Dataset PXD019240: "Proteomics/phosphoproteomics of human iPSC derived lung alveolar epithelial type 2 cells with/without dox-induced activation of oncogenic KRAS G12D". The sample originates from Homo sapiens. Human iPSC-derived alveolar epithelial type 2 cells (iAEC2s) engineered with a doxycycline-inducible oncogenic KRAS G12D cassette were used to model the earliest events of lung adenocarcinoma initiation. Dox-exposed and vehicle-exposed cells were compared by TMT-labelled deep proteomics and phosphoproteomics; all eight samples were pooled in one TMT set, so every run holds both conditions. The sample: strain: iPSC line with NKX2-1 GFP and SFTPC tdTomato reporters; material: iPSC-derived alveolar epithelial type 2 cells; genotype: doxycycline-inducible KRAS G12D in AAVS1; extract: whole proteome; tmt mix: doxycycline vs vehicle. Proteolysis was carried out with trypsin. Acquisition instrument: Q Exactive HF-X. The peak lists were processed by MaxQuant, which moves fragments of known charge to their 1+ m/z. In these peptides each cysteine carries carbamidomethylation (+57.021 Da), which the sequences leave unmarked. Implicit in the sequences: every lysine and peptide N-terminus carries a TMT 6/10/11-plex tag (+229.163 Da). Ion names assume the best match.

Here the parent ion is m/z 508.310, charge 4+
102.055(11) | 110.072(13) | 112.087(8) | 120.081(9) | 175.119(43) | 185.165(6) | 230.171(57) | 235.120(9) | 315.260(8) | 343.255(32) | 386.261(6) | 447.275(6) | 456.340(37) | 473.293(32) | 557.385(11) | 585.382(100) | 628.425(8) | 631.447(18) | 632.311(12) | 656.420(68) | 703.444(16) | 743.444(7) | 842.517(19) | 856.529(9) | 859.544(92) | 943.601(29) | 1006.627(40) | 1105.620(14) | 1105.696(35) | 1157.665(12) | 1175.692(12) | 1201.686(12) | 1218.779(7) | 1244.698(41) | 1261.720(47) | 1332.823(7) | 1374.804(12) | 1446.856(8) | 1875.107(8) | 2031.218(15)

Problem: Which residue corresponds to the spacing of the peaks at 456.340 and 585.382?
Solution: The spacing of 129.042 matches glutamate (E), whose residue mass is 129.043.

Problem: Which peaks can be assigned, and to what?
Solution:
* 585.382 = b3
* 859.544 = y5
* 656.420 = b4
* 230.171 = tag ion
* 1261.720 = y9
* 175.119 = y1
* 1244.698 = y9-17
* 456.340 = b2
* 343.255 = b1
* 842.517 = y5-17
* 1157.665 = y8-17
* 1374.804 = y10
* 102.055 = immonium E
* 557.385 = a3
* 856.529 = b6
* 315.260 = a1
* 628.425 = a4
* 112.087 = immonium R-17

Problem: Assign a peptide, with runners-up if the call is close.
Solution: LLEAISSLDGKNRR (0.99)